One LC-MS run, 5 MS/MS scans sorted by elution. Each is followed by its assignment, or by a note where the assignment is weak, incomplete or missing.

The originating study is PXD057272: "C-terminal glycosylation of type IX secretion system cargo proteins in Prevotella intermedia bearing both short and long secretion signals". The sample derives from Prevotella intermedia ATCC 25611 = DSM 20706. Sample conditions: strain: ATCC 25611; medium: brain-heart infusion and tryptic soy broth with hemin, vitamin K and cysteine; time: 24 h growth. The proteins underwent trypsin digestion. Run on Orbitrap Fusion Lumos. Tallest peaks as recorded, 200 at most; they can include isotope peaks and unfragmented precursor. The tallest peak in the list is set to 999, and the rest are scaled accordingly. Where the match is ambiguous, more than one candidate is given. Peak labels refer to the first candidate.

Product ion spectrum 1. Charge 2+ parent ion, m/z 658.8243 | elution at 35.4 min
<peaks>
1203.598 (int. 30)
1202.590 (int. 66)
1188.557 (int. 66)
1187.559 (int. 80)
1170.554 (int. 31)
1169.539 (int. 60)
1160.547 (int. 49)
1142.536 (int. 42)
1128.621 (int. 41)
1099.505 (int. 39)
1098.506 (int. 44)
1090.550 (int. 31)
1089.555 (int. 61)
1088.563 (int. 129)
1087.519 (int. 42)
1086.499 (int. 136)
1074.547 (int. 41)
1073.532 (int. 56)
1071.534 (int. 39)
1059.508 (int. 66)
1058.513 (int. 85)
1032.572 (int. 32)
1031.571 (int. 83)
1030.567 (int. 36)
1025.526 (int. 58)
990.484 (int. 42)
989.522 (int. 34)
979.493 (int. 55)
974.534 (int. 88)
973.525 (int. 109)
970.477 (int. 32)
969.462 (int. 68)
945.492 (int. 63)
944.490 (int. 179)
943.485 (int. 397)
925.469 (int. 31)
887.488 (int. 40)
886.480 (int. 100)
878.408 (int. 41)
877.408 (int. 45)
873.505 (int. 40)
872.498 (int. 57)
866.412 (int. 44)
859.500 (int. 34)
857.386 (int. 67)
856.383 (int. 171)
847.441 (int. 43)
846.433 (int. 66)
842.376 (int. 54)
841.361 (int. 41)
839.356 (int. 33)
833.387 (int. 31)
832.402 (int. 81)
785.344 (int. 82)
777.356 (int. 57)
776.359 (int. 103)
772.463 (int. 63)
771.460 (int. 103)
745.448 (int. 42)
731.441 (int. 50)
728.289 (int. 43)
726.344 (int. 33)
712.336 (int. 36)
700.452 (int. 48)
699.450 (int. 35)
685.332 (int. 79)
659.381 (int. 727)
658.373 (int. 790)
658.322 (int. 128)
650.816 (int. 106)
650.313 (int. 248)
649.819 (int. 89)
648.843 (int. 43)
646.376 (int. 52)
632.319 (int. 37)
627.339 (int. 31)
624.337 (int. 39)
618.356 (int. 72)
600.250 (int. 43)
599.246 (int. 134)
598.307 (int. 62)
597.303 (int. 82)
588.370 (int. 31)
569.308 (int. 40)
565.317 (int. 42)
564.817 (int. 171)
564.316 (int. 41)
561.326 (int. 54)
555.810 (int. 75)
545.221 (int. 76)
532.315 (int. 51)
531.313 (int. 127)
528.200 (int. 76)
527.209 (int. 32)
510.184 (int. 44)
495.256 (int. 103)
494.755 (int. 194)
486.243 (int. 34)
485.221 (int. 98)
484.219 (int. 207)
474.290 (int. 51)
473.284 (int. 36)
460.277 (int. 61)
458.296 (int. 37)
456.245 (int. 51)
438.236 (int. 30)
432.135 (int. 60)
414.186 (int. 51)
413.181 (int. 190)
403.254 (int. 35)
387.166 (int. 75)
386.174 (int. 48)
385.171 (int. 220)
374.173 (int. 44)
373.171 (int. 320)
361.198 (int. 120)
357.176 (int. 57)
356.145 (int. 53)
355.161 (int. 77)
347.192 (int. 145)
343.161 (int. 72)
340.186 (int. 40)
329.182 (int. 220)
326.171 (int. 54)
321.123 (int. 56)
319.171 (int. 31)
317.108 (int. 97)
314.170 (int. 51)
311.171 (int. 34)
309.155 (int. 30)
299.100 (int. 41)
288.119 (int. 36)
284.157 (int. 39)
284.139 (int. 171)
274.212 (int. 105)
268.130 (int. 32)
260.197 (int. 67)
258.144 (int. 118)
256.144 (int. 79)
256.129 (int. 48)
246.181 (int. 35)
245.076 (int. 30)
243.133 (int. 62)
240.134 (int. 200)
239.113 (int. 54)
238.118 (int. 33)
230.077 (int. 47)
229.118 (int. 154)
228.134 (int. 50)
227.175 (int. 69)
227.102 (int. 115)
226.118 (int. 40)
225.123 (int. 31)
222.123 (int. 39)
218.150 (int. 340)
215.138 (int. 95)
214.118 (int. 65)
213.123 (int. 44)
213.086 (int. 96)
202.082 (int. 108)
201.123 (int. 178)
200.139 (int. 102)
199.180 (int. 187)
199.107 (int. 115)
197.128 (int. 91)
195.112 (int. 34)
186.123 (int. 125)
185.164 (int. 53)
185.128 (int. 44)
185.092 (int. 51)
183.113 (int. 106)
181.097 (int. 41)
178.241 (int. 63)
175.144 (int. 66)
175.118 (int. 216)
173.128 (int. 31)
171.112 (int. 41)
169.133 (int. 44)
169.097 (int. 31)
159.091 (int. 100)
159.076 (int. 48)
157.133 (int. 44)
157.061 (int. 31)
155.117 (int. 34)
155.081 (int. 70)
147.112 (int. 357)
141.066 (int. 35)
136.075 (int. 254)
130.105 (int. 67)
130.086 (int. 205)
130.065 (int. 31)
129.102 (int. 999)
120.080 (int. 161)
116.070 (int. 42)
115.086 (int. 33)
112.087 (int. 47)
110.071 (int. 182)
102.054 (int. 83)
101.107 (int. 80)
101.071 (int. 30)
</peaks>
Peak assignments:
175.118 y1 +R
685.332 y5
832.402 y6 +F
494.755 y7++ +R
1202.590 y9 +VD
214.118 b2 +NV
632.319 b5 +DRF
866.412 b7 +SF
979.493 b8 +L
1142.536 b9 +M[+31.9898]
321.123 y2-NH3
486.243 y7-NH3++
1086.499 y8-NH3
186.123 a2
649.819 precursor-H2O++
650.313 precursor-NH3++
112.087 imm. R-NH3
120.080 imm. F
495.256 y7++ iso1
650.816 precursor-NH3++ iso1
1203.598 y9 iso1
Call: NVDRFSFLM[+31.9898]R - 40%

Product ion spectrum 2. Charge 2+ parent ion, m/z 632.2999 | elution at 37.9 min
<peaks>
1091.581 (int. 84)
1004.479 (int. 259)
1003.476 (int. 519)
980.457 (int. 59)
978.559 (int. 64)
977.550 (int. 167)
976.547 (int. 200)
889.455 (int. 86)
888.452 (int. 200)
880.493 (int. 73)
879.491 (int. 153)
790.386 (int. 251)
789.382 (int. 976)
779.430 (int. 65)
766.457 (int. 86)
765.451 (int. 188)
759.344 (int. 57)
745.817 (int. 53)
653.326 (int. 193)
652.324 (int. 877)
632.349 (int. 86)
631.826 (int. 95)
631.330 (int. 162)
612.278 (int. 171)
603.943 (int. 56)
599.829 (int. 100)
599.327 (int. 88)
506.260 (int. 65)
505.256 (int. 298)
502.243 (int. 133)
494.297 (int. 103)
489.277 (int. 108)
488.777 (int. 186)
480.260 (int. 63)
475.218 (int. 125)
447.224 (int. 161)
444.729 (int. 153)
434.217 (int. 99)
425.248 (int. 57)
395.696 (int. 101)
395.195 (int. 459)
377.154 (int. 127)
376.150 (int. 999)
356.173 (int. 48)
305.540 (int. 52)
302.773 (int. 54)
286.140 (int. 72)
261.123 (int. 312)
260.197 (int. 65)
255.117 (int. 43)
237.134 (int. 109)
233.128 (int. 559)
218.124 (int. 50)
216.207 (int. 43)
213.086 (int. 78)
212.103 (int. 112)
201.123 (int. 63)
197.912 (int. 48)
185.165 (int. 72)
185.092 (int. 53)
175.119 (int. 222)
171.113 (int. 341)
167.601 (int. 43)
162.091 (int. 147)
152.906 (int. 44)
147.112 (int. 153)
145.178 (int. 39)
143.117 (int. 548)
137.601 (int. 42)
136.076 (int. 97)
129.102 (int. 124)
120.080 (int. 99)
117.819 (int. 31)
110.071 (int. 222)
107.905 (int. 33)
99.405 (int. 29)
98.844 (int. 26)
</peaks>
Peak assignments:
175.119 y1 +R
434.217 y3 +VC[+57.0215]
505.256 y4 +A
652.324 y5 +F
789.382 y6 +H
395.195 y6++
888.452 y7 +V
444.729 y7++
1003.476 y8 +D
502.243 y8++
261.123 b2 +[+26.0157]-YA
376.150 b3 +D
475.218 b4 +V
612.278 b5 +H
759.344 b6 +F
162.091 a1
233.128 a2
447.224 a4
143.117 internal AV-CO
171.113 internal AV
237.134 internal VH
286.140 internal ADV
356.173 internal HFA
110.071 imm. H
120.080 imm. F
136.076 imm. Y
377.154 b3 iso1
395.696 y6++ iso1
506.260 y4 iso1
653.326 y5 iso1
790.386 y6 iso1
889.455 y7 iso1
1004.479 y8 iso1
Call: [+26.0157]-YADVHFAVC[+57.0215]R - 90%
Theoretical neutral mass: 1262.5866 Da
Matched intensity: 72%

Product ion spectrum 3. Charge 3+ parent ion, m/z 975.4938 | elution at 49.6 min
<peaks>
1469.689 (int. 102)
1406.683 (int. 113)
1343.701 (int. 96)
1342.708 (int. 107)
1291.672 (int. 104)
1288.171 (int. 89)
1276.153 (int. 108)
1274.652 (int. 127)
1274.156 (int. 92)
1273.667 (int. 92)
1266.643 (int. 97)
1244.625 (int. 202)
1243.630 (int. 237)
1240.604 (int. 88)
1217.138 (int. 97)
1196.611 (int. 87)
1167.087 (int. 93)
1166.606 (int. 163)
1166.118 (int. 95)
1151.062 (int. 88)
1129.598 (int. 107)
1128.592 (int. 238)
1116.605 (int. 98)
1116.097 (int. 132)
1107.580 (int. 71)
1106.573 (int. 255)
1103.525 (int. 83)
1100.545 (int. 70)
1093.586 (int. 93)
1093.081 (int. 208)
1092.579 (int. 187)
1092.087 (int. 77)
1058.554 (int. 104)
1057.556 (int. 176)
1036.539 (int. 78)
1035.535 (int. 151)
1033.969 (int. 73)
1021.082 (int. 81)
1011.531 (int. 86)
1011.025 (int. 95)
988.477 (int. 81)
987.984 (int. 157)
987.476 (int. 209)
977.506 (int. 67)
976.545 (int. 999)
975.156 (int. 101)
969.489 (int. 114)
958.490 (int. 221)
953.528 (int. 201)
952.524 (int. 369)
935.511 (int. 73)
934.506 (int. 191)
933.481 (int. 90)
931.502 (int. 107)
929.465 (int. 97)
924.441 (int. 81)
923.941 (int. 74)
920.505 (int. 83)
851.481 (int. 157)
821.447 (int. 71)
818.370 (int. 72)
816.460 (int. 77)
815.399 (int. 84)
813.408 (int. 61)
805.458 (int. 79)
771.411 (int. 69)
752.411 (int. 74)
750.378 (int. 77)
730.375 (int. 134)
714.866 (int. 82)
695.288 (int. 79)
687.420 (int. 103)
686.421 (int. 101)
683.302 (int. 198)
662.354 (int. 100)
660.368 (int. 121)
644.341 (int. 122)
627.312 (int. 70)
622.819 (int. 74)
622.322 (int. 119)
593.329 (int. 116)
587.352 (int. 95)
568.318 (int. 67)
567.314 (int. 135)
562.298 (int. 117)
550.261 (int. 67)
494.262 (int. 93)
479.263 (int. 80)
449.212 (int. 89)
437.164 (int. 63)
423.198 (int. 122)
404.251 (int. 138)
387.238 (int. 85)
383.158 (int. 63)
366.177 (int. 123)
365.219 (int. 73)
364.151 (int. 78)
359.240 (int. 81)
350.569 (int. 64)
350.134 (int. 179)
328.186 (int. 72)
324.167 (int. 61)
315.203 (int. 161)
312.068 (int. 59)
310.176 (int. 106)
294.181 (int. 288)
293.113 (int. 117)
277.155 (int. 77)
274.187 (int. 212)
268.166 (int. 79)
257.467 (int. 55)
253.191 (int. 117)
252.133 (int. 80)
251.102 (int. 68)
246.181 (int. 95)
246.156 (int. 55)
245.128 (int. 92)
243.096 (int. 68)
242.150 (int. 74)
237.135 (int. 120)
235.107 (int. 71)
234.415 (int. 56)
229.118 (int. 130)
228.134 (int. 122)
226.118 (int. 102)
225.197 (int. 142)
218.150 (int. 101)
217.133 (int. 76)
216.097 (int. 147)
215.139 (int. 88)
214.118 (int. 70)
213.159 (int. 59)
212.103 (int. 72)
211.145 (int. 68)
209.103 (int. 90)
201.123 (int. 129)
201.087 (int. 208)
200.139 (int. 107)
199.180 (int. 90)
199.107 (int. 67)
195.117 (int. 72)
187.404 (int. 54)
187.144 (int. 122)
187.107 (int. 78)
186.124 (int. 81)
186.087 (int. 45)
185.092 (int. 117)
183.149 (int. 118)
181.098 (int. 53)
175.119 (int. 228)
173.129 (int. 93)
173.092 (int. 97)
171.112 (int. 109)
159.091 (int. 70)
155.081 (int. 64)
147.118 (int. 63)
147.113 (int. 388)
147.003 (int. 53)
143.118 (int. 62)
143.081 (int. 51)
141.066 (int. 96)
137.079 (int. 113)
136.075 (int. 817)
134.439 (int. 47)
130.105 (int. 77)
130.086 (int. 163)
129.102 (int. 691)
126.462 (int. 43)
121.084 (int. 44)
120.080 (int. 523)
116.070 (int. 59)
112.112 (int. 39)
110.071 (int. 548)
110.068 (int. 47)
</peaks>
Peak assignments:
147.113 y1 +K
294.181 y2 +F
365.219 y3 +A
494.262 y4 +E
593.329 y5 +V
821.447 y7 +LD
920.505 y8 +V
1035.535 y9 +D
1106.573 y10 +A
1243.630 y11 +H
622.322 y11++
1342.708 y12 +V
1166.118 y21++
201.087 b2 +GE[+14.0157]
364.151 b3 +Y
695.288 b6 +ETT
1469.689 b13
129.102 y1-H2O
130.086 y1-NH3
277.155 y2-NH3
933.481 y17-NH3++
1100.545 b20-NH3++
173.092 a2
969.489 precursor-H2O+++
328.186 internal DVL
423.198 internal VHAD
562.298 internal PIHVD
110.071 imm. H
120.080 imm. F
136.075 imm. Y
121.084 imm. F iso1
130.105 y1-H2O iso1
137.079 imm. Y iso1
622.819 y11++ iso1
1036.539 y9 iso1
1107.580 y10 iso1
1244.625 y11 iso1
1343.701 y12 iso1
Call: GE[+14.0157]YETTPIHVDVNIVHADVLDVEAFK - 45% or GEYE[+14.0157]TTPIHVDVNIVHADVLDVEAFK - 35% or GEYETTPIHIDVNIVHADVLDVEAFK - 5%

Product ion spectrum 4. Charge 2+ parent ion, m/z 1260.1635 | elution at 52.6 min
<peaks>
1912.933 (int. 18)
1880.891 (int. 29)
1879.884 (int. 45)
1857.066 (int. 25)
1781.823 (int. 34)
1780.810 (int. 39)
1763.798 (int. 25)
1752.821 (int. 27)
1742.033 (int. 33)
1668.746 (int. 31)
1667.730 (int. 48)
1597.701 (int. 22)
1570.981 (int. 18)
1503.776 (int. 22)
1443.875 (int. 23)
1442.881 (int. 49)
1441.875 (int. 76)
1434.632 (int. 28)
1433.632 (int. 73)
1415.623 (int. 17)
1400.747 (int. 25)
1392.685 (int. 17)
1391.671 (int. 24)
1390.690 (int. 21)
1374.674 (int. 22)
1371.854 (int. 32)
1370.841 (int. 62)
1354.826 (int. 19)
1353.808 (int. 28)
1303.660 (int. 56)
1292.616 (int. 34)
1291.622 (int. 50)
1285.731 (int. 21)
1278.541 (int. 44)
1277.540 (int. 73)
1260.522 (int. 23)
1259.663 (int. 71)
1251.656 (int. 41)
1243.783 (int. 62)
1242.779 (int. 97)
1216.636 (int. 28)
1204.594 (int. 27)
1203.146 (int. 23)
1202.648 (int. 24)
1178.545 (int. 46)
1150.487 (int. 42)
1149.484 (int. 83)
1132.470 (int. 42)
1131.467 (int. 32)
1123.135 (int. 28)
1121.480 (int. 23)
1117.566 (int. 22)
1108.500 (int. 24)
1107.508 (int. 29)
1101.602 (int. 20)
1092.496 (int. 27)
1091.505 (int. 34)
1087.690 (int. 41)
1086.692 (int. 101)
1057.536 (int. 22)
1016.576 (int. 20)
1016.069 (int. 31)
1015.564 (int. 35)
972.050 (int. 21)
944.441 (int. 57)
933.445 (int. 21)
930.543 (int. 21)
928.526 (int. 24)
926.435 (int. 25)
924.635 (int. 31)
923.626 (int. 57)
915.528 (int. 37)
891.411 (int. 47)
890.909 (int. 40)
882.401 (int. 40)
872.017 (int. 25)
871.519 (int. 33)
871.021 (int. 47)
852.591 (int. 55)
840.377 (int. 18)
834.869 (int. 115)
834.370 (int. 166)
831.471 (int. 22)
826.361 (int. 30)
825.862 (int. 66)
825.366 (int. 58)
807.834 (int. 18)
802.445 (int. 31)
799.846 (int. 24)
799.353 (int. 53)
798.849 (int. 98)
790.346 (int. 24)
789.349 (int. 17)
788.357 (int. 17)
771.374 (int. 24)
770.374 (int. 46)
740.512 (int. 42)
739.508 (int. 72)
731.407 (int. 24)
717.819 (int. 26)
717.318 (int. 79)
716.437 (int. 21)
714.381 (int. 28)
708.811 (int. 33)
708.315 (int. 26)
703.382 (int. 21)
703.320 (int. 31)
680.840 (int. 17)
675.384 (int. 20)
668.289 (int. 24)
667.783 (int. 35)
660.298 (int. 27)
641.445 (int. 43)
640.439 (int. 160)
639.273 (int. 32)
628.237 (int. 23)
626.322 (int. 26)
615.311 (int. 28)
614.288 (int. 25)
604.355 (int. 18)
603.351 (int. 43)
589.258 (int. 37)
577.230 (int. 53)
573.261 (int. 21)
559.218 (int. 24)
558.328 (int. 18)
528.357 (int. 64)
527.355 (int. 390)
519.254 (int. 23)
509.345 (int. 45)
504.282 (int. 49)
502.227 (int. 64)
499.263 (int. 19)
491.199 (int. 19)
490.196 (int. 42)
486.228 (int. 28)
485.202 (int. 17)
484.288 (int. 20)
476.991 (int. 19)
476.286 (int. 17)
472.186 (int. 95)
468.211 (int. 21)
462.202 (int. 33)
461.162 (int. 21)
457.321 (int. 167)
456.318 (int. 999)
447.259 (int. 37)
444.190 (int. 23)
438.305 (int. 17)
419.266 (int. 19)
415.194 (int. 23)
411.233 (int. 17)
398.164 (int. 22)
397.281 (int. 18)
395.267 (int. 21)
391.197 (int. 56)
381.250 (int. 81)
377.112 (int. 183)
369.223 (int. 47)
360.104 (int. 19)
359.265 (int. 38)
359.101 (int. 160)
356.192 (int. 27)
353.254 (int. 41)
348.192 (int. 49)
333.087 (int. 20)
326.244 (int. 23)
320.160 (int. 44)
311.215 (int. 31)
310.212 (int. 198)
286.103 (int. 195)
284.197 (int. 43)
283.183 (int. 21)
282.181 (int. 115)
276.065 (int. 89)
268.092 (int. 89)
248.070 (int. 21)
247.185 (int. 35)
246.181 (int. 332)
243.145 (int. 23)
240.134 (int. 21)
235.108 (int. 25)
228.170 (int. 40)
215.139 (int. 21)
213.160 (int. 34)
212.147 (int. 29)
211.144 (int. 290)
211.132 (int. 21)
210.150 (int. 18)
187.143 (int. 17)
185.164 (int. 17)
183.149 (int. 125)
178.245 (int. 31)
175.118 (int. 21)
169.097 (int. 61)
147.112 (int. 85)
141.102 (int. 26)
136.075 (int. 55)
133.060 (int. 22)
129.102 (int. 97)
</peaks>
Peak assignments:
147.112 y1 +K
246.181 y2 +V
359.265 y3 +I
456.318 y4 +P
527.355 y5 +A
640.439 y6 +I
739.508 y7 +V
852.591 y8 +L
923.626 y9 +A
1086.692 y10 +Y
1242.779 y12 +GV
1370.841 y13 +Q
1441.875 y14 +A
871.021 y17++ +GNK
928.526 y18++ +N[+0.9840]
972.050 y19++ +S
1015.564 y20++ +S
1202.648 y23++ +C[+57.0215]TL
276.065 b2 +DC[+57.0215]
377.112 b3 +T
490.196 b4 +L
577.230 b5 +S
1149.484 b11
1277.540 b12 +Q
639.273 b12++
667.783 b13++ +G
1433.632 b14 +V
717.318 b14++
798.849 b15++ +Y
1667.730 b16 +A
834.370 b16++
1780.810 b17 +L
890.909 b17++
1879.884 b18 +V
129.102 y1-H2O
228.170 y2-H2O
438.305 y4-H2O
1353.808 y13-NH3
359.101 b3-H2O
472.186 b4-H2O
559.218 b5-H2O
1131.467 b11-H2O
1415.623 b14-H2O
708.315 b14-H2O++
708.811 b14-NH3++
825.366 b16-H2O++
825.862 b16-NH3++
1763.798 b17-NH3
882.401 b17-NH3++
248.070 a2
462.202 a4
1121.480 a11
1752.821 a17
1251.656 precursor-NH3++
141.102 internal AP-CO
169.097 internal AP
183.149 internal PI-CO
185.164 internal LV-CO
187.143 internal TL-CO
211.144 internal PI
213.160 internal LV
215.139 internal TL
235.108 internal YA
243.145 internal NK
282.181 internal IAP
284.197 internal ALV
310.212 internal PIV
320.160 internal GVY
326.244 internal LVI
348.192 internal YAL
356.192 internal AQGV
381.250 internal VIAP
391.197 internal GVYA
395.267 internal IAPI
397.281 internal ALVI
415.194 internal N[+0.9840]GNK
447.259 internal VYAL
136.075 imm. Y
212.147 internal PI iso1
247.185 y2 iso1
283.183 internal IAP iso1
311.215 internal PIV iso1
360.104 b3-H2O iso1
457.321 y4 iso1
491.199 b4 iso1
528.357 y5 iso1
641.445 y6 iso1
668.289 b13++ iso1
717.819 b14++ iso1
740.512 y7 iso1
799.353 b15++ iso1
826.361 b16-NH3++ iso1
834.869 b16++ iso1
871.519 y17++ iso1
872.017 y17++ iso2
891.411 b17++ iso1
924.635 y9 iso1
1016.069 y20++ iso1
1016.576 y20++ iso2
1087.690 y10 iso1
1132.470 b11-H2O iso1
1150.487 b11 iso1
1203.146 y23++ iso1
1243.783 y12 iso1
1278.541 b12 iso1
1371.854 y13 iso1
1434.632 b14 iso1
1442.881 y14 iso1
1443.875 y14 iso2
1668.746 b16 iso1
1781.823 b17 iso1
1880.891 b18 iso1
Call: DC[+57.0215]TLSSN[+0.9840]GNKAQGVYALVIAPIVK - 90% or DC[+57.0215]TLSSNGN[+0.9840]KAQGVYALVIAPIVK - 10%
Elemental formula: C110H183N29O36S
Theoretical neutral mass: 2518.3101 Da
Matched intensity: 74%

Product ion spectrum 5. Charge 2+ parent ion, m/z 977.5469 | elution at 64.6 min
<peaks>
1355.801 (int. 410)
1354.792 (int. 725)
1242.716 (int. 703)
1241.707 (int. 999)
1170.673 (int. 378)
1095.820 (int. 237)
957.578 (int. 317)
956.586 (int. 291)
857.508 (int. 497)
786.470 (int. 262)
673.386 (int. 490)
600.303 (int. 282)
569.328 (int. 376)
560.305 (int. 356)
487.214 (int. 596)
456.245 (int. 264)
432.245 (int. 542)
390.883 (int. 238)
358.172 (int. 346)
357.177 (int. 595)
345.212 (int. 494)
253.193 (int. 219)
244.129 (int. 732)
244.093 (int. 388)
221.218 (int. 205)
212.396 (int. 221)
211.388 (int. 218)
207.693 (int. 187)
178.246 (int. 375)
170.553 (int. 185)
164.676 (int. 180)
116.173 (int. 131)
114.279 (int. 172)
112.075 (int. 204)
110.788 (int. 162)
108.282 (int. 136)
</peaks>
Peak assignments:
345.212 y3 +PTK
432.245 y4 +S
560.305 y5 +Q
673.386 y6 +L
786.470 y7 +L
857.508 y8 +A
1170.673 y11 +DVV
1241.707 y12 +A
1354.792 y13 +I
244.129 b2 +SK[+27.9949]
358.172 b3 +N
487.214 b4 +E
600.303 b5 +L
244.093 internal NE
357.177 internal NEL
1242.716 y12 iso1
1355.801 y13 iso1
Call: SK[+27.9949]NELIADVVALLQSPTK - 90%
Elemental formula: C86H148N22O29
Theoretical neutral mass: 1953.0783 Da
Matched intensity: 67%